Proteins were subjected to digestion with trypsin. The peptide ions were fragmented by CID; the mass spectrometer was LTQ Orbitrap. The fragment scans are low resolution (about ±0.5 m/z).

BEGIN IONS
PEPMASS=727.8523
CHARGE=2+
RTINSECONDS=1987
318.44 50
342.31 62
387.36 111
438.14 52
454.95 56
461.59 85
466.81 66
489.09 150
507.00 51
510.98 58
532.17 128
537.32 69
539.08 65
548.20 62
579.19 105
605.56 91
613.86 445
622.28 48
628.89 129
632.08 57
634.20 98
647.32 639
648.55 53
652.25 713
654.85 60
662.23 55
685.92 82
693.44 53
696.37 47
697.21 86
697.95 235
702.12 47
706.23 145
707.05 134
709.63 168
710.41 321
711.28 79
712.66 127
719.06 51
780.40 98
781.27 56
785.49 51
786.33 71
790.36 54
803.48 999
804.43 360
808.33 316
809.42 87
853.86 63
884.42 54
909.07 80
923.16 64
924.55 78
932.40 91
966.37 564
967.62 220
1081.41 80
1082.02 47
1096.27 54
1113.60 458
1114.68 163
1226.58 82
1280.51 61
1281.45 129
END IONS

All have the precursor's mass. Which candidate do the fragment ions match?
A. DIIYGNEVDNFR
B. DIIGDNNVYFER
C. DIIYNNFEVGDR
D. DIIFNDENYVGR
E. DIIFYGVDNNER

Answer: E (DIIFYGVDNNER).

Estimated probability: 0.99
Annotation: 342.31 b3, 489.09 b4, 532.17 y4, 613.86 y10++, 634.20 b5-H2O, 647.32 y5, 652.25 b5, 780.40 a7, 786.33 y7-NH3, 790.36 b7-H2O, 803.48 y7, 804.43 y7 13C, 808.33 b7, 809.42 b7 13C, 966.37 y8, 1113.60 y9, 1114.68 y9 13C, 1226.58 y10, 1280.51 b11